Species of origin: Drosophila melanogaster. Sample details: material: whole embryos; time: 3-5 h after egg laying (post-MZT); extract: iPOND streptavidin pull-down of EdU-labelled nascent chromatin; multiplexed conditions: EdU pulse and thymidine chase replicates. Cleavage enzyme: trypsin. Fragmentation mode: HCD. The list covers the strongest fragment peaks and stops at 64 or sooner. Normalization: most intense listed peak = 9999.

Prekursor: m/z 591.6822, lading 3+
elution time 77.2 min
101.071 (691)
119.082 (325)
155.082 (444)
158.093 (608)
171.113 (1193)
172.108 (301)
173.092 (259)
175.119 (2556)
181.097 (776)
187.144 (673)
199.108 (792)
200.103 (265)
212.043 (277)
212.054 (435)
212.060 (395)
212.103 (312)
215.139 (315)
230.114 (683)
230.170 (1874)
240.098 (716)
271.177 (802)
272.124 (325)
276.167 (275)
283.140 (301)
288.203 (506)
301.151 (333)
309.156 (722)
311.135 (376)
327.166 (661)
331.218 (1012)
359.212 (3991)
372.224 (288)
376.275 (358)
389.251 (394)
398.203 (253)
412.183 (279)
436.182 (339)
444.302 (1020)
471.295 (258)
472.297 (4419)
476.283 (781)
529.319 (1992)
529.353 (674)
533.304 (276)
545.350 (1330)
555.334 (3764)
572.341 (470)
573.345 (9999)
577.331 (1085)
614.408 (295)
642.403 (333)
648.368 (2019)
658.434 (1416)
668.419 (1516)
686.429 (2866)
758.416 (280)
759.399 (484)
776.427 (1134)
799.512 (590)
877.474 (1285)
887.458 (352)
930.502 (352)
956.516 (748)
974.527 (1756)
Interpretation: (+229.16)-ELTIIPTQATSTIR (confidence 99%)
Modifications: a TMT 6/10/11-plex tag on the N-terminus
Calculated monoisotopic mass: 1772.0247 Da
Mass error: +0.1 ppm
Explained intensity: 86%
Assignments: 573.345 b(3) | 472.297 b(2) | 359.212 b(1) | 555.334 b(3)-H2O | 686.429 b(4) | 175.119 y(1) | 648.368 y(6) | 230.170 intact tag | 974.527 y(9) | 668.419 b(4)-H2O | 658.434 a(4) | 545.350 a(3) | 877.474 y(8) | 171.113 PT-CO internal | 776.427 y(7) | 577.331 y(5) | 444.302 a(2) | 331.218 a(1) | 271.177 y(2)-NH3 | 199.108 PT internal | 476.283 y(4) | 181.097 PT-H2O internal | 956.516 y(9)-H2O | 309.156 PTQ-H2O internal | 101.071 imm Q | 230.114 TQ internal | 187.144 LT-CO internal | 327.166 PTQ internal | 158.093 y(1)-NH3 | 799.512 b(5) | 288.203 y(2) | 759.399 y(7)-NH3 | 155.082 AT-H2O internal | 389.251 y(3) | 301.151 TQA internal | 215.139 LT internal | 212.103 TQ-H2O internal | 283.140 TQA-H2O internal | 172.108 QA-CO internal | 372.224 y(3)-NH3 | 758.416 y(7)-H2O | 200.103 QA internal | 173.092 AT internal | 398.203 PTQA internal